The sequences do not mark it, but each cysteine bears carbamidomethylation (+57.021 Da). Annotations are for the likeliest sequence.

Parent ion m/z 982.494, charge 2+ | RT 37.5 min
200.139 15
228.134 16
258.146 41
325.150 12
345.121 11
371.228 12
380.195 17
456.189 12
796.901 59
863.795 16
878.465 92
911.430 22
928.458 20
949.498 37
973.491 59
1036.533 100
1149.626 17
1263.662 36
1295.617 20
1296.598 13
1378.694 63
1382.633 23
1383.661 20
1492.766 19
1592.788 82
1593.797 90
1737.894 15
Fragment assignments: 878.465 is y8+ | 949.498 is y9+ +A | 1036.533 is y10+ +S | 1149.626 is y11+ +L | 1263.662 is y12+ +N | 1378.694 is y13+ +D | 228.134 is b2+ +QV | 928.458 is b8+ | 325.150 is b3-NH3+ | 456.189 is b4-NH3+ | 911.430 is b8-NH3+ | 200.139 is a2+ | 973.491 is p-H2O++
Ranking:
1. QVNMIDNLSAPSDATLFK (prob. 0.90)
Calculated mass: 1962.9721 Da
Explained intensity: 53%
Bonds covered: 7 of 17
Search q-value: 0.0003
Species: Ferrimicrobium acidiphilum
Cleavage: one end was not made by the enzyme
Stretches of unproven order: Q1-V2, N3-I5, P11-K18

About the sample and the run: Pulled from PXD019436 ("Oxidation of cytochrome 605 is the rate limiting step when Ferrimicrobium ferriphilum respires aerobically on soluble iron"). The analysed material came from Ferrimicrobium acidiphilum DSM 19497. enzyme=trypsin. Spectra were acquired by HCD fragmentation; the instrument was Orbitrap Fusion.